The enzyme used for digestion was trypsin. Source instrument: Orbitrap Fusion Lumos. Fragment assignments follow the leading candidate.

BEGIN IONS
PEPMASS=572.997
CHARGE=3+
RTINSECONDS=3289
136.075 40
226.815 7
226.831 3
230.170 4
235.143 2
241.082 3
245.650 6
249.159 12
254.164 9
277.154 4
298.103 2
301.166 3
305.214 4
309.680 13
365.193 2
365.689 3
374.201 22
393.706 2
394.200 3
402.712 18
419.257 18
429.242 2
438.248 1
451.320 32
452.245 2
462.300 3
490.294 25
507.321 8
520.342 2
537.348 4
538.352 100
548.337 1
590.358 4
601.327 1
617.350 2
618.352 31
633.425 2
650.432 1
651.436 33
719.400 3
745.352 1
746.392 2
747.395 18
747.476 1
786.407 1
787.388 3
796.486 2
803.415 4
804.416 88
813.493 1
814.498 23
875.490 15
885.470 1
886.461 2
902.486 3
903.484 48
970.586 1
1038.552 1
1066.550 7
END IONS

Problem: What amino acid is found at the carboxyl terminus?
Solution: K, lysine.

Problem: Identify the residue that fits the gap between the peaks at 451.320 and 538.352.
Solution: Observed 87.032, residue mass 87.032, matched to serine (S).

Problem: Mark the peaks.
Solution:
451.320 y1
538.352 y2
651.436 y3
814.498 y4
970.586 y6
419.257 b1
490.294 b2
618.352 b3
747.395 b4
804.416 b5
903.484 b6
1066.550 b7
520.342 y2-18
633.425 y3-18
796.486 y4-18
601.327 b3-17
786.407 b5-18
787.388 b5-17
885.470 b6-18
886.461 b6-17
462.300 a2
590.358 a3
719.400 a4
875.490 a6
1038.552 a7
249.159 internal YL-28
277.154 internal YL
136.075 Imm-Y
305.214 whole tag

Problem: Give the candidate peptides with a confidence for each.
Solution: [+304.2071]-NAQEGVYLSK[+304.2071] (0.99)

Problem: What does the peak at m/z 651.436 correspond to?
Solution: m/z 651.436 is y3: the last 3 residues (LSK), charge 1+.

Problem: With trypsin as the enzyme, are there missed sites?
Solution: Missed cleavages: none.